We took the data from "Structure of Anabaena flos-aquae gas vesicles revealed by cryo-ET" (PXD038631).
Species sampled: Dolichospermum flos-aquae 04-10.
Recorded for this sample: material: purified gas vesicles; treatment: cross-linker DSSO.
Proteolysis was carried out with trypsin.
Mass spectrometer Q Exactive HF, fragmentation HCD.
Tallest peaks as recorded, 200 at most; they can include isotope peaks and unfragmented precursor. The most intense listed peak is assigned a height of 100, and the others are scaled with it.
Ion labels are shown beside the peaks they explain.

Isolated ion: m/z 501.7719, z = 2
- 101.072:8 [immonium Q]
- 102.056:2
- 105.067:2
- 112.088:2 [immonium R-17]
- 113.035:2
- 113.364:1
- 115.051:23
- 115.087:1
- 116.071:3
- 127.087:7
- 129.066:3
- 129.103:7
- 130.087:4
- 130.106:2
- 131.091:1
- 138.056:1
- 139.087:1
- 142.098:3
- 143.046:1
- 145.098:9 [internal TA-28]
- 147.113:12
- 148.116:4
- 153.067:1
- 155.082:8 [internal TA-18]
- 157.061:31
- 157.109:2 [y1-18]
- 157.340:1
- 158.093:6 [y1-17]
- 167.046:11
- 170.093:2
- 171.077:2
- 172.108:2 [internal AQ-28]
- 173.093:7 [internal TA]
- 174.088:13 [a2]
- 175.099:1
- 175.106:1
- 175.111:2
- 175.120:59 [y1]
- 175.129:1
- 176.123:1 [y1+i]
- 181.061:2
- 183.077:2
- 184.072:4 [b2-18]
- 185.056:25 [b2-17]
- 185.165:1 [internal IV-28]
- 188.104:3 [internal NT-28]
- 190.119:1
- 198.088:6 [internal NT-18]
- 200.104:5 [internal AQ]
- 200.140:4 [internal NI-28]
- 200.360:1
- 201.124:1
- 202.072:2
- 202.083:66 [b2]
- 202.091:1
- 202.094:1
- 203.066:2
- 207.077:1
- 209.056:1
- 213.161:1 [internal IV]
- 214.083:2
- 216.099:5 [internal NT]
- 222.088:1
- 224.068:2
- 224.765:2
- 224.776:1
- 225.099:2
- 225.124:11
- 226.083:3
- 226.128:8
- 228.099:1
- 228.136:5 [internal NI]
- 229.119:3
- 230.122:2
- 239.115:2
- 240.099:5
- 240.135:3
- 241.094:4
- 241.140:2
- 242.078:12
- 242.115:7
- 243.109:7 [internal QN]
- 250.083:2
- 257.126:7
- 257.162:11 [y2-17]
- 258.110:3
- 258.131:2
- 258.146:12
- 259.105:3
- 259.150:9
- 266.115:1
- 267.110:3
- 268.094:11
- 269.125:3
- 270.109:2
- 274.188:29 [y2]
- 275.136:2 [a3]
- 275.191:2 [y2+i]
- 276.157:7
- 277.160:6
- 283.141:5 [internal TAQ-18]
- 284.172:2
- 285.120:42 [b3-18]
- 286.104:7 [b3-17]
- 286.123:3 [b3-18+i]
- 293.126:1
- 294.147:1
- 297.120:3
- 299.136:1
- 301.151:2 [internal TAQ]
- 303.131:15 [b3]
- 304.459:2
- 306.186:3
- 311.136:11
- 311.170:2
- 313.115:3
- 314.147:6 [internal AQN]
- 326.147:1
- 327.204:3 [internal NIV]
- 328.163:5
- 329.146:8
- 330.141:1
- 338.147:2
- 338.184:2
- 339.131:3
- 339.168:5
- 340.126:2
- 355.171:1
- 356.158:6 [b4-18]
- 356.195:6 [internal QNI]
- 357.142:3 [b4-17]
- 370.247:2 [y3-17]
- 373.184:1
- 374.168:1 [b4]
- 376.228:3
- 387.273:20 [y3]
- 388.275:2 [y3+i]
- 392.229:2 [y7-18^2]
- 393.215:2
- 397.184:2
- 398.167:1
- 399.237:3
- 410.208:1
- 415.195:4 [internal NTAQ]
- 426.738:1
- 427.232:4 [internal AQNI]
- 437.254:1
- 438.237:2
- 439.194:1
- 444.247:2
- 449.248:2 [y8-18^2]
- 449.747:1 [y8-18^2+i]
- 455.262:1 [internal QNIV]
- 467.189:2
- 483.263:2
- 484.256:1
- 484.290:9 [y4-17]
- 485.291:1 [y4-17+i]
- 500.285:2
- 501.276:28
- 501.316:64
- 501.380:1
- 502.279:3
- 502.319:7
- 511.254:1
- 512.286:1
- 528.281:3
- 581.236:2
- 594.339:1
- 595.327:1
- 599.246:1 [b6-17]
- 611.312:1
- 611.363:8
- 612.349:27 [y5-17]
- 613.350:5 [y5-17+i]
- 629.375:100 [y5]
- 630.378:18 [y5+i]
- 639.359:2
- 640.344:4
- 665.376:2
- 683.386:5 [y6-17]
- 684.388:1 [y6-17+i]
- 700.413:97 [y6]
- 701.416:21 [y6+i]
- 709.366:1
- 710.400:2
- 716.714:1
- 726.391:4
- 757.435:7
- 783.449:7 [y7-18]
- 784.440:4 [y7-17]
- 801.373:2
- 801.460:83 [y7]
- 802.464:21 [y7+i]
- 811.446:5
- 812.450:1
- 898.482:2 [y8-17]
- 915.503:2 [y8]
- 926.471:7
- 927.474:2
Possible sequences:
  SNTAQNIVR (firm)
Precursor error: +3.8 ppm
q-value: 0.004
Protein: Gas vesicle protein (FJR39_01450, A0ACC7S181)
Organism: Dolichospermum flos-aquae
Measured neutral mass: 1001.529 Da
Cleavage: one end was not made by the enzyme
Stretches of unproven order: Q5-N6